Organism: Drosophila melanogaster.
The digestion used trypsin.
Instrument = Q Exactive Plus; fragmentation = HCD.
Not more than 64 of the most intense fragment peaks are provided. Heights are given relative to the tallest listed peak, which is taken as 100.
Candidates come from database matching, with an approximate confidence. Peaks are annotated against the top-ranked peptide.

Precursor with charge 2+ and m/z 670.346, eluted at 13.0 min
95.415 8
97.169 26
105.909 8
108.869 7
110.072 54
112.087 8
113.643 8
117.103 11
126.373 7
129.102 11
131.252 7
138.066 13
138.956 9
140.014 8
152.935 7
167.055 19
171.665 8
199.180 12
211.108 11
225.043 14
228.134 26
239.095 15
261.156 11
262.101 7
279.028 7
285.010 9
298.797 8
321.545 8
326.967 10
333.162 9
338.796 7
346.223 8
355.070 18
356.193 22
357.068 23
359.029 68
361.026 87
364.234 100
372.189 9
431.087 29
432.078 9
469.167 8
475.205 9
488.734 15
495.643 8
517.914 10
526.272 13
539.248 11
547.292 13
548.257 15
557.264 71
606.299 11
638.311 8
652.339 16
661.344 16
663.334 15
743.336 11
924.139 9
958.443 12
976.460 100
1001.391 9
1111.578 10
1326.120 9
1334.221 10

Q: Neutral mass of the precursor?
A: Subtract 1.00728 from the m/z and multiply the result by 2: 1338.677 Da.

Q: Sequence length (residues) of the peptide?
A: 11 residues in total.

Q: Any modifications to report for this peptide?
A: No reportable modification.

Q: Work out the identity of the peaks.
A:
y2 +NK 261.16
y4 +HQ 526.27
y5 +H 663.33
y8 +PTD 976.46
y8++ 488.73
y9++ +H 557.26
b3 +LLH 364.23
y1-H2O 129.10
y3-NH3 372.19
y8-H2O 958.44
y9-H2O++ 548.26
b3-H2O 346.22
a2 199.18
precursor-H2O++ 661.34
H immonium 110.07

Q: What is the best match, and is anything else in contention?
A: LLHPTDHHQNK, 99%

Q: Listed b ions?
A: b3.

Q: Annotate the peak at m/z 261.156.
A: The ion y2 gives the peak at m/z 261.156; it corresponds to the last 2 residues (NK), charge 1+.

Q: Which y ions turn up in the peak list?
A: y2, y4, y5, y8 and y9.